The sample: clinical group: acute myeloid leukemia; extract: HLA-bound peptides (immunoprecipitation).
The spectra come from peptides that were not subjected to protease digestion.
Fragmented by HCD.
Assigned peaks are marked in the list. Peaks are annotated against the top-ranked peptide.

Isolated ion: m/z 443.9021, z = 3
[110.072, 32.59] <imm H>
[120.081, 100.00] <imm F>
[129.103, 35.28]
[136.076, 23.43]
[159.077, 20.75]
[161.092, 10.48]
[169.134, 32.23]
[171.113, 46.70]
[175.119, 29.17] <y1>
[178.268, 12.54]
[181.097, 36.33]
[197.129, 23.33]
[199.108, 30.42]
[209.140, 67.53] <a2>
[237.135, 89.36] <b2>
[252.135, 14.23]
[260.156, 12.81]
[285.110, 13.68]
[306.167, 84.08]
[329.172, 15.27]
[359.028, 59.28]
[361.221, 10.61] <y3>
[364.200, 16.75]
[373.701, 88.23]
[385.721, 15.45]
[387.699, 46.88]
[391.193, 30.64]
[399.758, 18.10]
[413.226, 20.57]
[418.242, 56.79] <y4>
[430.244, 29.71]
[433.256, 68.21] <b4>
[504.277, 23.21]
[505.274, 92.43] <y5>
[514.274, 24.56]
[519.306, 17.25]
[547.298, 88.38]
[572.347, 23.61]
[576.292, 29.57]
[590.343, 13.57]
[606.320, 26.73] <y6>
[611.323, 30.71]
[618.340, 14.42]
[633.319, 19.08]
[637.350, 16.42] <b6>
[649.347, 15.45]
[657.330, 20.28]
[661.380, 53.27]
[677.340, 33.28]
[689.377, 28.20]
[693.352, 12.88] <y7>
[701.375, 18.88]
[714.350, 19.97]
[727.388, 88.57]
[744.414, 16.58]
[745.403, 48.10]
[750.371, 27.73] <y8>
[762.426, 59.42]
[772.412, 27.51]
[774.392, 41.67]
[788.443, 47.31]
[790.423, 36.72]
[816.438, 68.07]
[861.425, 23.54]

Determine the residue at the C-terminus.
Arginine (R).

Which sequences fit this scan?
#1 HVPVFGSTSGSVR (very strong, 99%)

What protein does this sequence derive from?
Nucleoprotein TPR (TPR, P12270), residues 1737 to 1749.

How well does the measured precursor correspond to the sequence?
m/z (calc) = 443.9018; error = +0.6 ppm.

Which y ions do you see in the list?
y1, y3, y4, y5, y6, y7 and y8.

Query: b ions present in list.
b2, b4 and b6.